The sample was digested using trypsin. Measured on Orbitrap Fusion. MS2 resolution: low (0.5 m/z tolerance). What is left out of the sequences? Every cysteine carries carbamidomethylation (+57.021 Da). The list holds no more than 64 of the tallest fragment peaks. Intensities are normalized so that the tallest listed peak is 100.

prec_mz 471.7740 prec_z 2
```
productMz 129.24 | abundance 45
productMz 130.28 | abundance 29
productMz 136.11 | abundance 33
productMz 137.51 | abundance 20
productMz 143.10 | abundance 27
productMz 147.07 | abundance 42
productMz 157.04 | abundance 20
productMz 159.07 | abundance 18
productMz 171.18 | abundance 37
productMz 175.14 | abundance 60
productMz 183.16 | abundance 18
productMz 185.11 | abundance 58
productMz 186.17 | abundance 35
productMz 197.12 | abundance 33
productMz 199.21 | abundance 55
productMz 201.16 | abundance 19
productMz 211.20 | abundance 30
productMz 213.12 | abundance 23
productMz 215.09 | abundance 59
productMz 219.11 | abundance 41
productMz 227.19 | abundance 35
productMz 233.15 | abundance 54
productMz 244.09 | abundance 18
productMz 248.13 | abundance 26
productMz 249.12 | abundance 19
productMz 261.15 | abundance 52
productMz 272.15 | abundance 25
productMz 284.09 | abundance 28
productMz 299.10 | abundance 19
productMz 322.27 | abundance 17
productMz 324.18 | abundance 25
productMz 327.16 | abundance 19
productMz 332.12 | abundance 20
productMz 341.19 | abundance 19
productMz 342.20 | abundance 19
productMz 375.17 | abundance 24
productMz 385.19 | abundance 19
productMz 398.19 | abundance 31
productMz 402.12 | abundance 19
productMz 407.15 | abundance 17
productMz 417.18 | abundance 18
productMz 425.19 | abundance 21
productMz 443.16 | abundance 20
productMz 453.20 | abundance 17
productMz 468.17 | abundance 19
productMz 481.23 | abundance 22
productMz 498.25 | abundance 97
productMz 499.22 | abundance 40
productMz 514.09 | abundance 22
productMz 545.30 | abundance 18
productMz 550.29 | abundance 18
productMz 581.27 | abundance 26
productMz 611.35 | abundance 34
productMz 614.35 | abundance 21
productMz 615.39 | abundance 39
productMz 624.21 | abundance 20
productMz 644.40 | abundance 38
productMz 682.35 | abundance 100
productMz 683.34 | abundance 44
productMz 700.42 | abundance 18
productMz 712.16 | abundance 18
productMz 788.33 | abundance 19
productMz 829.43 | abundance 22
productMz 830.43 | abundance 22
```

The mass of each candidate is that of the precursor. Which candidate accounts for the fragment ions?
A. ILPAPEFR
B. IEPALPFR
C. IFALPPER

Option C.

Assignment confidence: 99%
Peaks accounted for: 175.14 y(1); 498.25 y(4); 611.35 y(5); 682.35 y(6); 829.43 y(7); 261.15 b(2); 332.12 b(3); 481.23 y(4)-NH3; 233.15 a(2); 499.22 y(4) iso1; 683.34 y(6) iso1